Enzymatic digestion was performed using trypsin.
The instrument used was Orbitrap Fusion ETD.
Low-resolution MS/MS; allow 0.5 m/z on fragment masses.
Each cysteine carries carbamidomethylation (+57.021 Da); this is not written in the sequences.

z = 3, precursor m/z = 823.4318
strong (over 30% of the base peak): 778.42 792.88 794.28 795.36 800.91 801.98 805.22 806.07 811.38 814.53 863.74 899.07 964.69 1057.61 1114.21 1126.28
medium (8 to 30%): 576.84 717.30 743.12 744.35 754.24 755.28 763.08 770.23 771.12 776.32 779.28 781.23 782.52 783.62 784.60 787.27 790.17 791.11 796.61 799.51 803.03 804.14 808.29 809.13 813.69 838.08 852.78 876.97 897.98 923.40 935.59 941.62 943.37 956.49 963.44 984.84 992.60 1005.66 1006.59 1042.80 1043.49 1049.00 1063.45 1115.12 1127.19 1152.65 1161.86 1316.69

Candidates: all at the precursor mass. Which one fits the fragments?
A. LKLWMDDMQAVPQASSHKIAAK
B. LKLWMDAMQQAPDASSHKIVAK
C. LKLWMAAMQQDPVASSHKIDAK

Best fit: C
The number of matched b and y ions is 11 for A, 12 for B and 14 for C.

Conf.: almost certain, 99%
Peak annotations:
| m/z | ion |
|---|---|
| 956.49 | y9 |
| 1152.65 | y11 |
| 576.84 | y11(2+) |
| 863.74 | y16(2+) |
| 899.07 | y17(2+) |
| 964.69 | y18(2+) |
| 1057.61 | y19(2+) |
| 1114.21 | y20(2+) |
| 814.53 | b7 |
| 1316.69 | b11 |
| 792.88 | b14(2+) |
| 1126.28 | b20(2+) |
| 1161.86 | b21(2+) |